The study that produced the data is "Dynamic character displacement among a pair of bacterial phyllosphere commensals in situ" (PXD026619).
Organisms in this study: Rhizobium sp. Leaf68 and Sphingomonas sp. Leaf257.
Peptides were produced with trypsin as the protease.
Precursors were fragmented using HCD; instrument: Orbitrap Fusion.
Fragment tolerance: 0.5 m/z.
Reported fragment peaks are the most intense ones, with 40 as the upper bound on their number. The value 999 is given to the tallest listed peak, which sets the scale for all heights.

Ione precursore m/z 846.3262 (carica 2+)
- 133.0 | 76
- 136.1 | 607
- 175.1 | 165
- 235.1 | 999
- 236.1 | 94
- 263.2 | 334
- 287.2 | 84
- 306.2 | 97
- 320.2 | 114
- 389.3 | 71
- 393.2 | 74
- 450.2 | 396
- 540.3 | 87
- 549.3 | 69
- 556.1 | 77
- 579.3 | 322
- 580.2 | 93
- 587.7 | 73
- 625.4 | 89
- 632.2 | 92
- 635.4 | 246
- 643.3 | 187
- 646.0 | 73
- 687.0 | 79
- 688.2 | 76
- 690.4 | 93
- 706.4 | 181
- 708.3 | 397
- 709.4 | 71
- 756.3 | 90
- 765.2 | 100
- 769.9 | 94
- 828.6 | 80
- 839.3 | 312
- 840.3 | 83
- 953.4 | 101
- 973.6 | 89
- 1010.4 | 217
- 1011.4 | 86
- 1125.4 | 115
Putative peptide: YVGSC(cam)DGNMEEGSMR
Certainty: confident
Modifications: carbamidomethylation on C5 | Chemical formula: C65H102N20O27S3 | Calculated mass: 1690.6385 Da | Backbone bonds with an ion: 13 of 14 | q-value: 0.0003 | Source protein: Aspartyl/glutamyl-tRNA(Asn/Gln) amidotransferase subunit B (gatB, A0ABU5LRN3) | Precursor neutral mass: 1690.638 Da
Annotated peaks:
175.1 → y1+
235.1 → a2+
263.2 → b2+
306.2 → y2+
320.2 → b3+
389.3 → b4-H2O+
393.2 → y3+
450.2 → y4+
549.3 → b5-H2O+
579.3 → y5+
580.2 → y5+ iso1
643.3 → y11++
687.0 → y12++
706.4 → y13-H2O++
708.3 → y6+
709.4 → y6+ iso1
839.3 → y7+
840.3 → y7+ iso1
953.4 → y8+
1010.4 → y9+
1011.4 → y9+ iso1
1125.4 → y10+